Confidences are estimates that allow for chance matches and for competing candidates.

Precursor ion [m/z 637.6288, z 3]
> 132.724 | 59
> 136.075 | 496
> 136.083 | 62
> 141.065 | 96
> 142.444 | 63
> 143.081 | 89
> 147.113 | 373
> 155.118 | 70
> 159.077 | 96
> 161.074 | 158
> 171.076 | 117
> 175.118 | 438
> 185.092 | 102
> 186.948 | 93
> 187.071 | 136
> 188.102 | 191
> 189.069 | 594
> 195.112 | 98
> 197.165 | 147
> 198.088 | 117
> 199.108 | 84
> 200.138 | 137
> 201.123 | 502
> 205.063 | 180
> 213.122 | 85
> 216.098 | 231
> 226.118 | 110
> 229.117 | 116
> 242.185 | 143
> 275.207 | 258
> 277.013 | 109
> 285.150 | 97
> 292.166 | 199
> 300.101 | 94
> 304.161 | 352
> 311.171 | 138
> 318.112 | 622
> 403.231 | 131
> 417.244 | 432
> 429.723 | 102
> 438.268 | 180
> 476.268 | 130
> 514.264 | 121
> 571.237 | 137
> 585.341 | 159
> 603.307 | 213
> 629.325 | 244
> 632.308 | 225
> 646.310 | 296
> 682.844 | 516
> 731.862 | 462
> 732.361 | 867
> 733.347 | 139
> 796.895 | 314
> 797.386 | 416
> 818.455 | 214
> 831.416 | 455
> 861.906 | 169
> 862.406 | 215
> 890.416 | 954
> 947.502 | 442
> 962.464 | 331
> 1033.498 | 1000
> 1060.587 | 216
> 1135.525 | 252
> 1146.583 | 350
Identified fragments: {"147.113": "y1", "275.207": "y2", "438.268": "y3", "585.341": "y4", "1135.525": "y8", "632.308": "y9(2+)", "731.862": "y12(2+)", "797.386": "y13(2+)", "861.906": "y14(2+)", "890.416": "y15(2+)", "189.069": "b2", "318.112": "b3", "300.101": "b3-18", "161.074": "a2", "136.075": "immonium Y", "862.406": "y14(2+)+i"}
Possible identities:
1) MGEMGAAKEEEYFYKK (confidence 0.99)
PTMs: none | Matched intensity: 34% | Backbone bonds with an ion: 10 of 15 | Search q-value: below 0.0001 | Source protein: ATP synthase F1 subunit epsilon (LOC103517300, A0A1S3DF84) | Protein's organism: Diaphorina citri | Order not fixed by the main ion series: G5-A7, E9-Y12
Probably mixed in: KLAMVEADLER, charge 2, m/z 637.84; its peaks: y1 175.118, b2 242.185, y2 304.161, y3 417.244, y5 603.307, y7 831.416, y8 962.464, y9 1033.498, y10 1146.583

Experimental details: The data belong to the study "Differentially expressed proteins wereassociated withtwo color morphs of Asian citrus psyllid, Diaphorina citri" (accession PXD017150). Origin (species): Diaphorina citri. The study compares protein profiles of blue and non-blue (gray and yellow) color morphs of the Asian citrus psyllid, which differ in flight capacity and in how efficiently they transmit the Huanglongbing-associated bacterium. It also asks how infection with that bacterium changes the abundance of immunity-related proteins in each morph. The proteins had been digested by trypsin. Which instrument? Q Exactive.